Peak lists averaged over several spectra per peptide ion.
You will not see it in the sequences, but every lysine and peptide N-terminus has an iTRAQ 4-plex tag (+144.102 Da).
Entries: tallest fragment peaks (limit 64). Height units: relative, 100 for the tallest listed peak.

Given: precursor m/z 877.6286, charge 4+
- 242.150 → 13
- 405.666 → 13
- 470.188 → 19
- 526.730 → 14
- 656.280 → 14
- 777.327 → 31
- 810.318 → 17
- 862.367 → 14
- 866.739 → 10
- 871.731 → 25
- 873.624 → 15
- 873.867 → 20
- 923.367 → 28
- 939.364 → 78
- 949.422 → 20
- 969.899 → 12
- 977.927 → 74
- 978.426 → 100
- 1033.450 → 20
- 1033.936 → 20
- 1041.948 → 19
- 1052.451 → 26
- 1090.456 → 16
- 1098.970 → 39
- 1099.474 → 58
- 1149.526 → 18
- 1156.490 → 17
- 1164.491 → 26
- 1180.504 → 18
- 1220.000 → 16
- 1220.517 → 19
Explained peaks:
949.422,y16++
977.927,y17++ +G
1041.948,y18++ +Q
1098.970,y19++ +N
1164.491,y20++ +M
810.318,b6+
939.364,b7+ +E
1052.451,b8+ +I
1180.504,b9+ +Q
1033.450,y18-NH3++
1090.456,y19-NH3++
1220.000,y21-NH3++
242.150,int(IQ)
978.426,y17++ M+1
1033.936,y18-NH3++ M+1
1099.474,y19++ M+1
1220.517,y21-NH3++ M+1
Sequences that fit:
- M[Oxidation]M[Oxidation]NEGAEIQMNQGGNVDSHEQEQEEINNR | 0.90
Modifications: oxidation on M1 and oxidation on M2
Formula: C134[13C]3H219N44[15N]O57S3
Theoretical neutral mass: 3506.4855 Da
Bond coverage: 8 of 28
Order not fixed by the main ion series: M1-A6, G14-R29

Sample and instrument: Species: Plasmodium falciparum. Precursor fragmentation: HCD.